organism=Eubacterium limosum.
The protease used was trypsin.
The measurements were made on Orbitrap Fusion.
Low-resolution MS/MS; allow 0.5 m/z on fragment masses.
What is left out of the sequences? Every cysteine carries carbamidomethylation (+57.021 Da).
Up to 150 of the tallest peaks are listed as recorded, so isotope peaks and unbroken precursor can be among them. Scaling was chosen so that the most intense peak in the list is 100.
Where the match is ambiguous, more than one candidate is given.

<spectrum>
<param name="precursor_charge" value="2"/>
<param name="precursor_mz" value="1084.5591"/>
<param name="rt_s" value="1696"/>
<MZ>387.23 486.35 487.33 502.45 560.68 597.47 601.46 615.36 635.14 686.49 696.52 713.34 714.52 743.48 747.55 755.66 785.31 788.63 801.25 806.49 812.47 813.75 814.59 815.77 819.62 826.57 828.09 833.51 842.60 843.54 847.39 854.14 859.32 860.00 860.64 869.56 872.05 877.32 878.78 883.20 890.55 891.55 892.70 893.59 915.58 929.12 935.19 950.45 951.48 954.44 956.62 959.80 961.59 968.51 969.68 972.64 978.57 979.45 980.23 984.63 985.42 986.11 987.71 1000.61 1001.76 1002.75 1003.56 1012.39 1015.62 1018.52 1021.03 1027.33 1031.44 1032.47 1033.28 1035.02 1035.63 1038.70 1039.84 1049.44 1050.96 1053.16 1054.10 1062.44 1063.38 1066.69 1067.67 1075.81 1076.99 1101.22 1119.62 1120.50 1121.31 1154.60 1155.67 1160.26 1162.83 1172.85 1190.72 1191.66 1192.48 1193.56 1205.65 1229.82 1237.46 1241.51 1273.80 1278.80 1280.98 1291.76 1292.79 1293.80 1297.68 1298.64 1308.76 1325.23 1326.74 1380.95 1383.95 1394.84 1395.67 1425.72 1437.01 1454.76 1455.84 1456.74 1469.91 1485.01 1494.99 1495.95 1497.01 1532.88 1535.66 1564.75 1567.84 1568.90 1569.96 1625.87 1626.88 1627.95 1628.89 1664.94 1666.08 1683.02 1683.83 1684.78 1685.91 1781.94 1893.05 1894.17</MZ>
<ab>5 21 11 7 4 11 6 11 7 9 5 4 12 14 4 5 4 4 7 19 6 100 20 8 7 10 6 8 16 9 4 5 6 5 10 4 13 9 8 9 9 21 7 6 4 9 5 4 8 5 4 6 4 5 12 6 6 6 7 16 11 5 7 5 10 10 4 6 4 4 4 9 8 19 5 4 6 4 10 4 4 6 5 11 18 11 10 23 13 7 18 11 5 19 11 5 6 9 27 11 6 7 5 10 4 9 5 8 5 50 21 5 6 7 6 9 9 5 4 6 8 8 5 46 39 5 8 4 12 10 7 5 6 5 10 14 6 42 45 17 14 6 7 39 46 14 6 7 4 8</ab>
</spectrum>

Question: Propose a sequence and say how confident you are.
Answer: VTGEVDIYTATQFKEPIEK (99%)

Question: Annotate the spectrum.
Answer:
- y5, 615.36
- y6, 743.48
- y7, 890.55
- y9, 1119.62
- y10, 1190.72
- y11, 1291.76
- y12, 1454.76
- y13, 1567.84
- y14, 1683.02
- y15, 1781.94
- y15++, 891.55
- y17++, 984.63
- b4, 387.23
- b6, 601.46
- b7, 714.52
- b9, 978.57
- b12, 1278.80
- b13, 1425.72
- y5-H2O, 597.47
- y8-H2O, 1000.61
- y11-H2O, 1273.80
- b7-H2O, 696.52
- a7, 686.49
- b5 or y4, 486.35
- precursor-H2O++, 1075.81
- y9 iso1, 1120.50
- y10 iso1, 1191.66
- y11 iso1, 1292.79
- y12 iso1, 1455.84
- y14 iso1, 1683.83

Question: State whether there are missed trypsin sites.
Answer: 1 missed: after K14.